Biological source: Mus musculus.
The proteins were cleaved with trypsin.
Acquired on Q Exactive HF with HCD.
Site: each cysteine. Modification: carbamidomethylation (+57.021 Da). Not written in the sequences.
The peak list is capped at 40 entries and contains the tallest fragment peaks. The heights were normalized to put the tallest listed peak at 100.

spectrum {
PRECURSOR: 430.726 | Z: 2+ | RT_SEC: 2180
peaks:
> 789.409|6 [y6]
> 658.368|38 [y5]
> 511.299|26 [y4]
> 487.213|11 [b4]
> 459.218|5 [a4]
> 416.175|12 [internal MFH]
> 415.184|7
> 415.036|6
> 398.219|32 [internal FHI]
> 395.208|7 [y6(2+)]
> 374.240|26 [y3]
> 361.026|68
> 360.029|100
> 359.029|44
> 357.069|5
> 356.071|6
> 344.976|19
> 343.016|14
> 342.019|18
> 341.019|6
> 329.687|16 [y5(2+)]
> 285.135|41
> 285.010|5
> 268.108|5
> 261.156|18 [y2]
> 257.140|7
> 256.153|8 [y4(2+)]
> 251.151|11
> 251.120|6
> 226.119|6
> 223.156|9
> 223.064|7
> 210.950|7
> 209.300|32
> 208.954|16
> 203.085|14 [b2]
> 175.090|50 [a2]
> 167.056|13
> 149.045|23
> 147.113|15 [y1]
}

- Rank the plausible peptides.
  AMFHINK 99%

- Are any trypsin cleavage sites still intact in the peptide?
  Zero missed sites.

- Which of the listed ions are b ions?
  b2 and b4.